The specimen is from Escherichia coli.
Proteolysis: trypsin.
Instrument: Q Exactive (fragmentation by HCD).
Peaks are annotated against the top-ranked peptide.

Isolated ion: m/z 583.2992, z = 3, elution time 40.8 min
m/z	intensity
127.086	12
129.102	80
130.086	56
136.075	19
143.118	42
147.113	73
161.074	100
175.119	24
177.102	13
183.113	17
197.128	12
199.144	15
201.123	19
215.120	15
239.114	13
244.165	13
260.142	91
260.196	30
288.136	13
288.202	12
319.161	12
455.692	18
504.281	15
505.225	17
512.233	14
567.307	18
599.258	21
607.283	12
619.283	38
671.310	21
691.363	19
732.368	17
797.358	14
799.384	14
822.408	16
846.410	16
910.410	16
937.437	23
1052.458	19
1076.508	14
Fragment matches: 129.10 y1-H2O, 130.09 y1-NH3, 147.11 y1, 177.10 a1, 607.28 b9++, 619.28 b4, 671.31 b10++, 732.37 b5, 846.41 b6, 1076.51 b8
Ranked matches:
1. [Carbamidomethyl]-FREELNETHQLFK [tentative]
2. FRE[Carbamidomethyl]ELNETHQLFK [doubtful]
3. FREE[Carbamidomethyl]LNETHQLFK [doubtful]
These differ only in where the modification sits.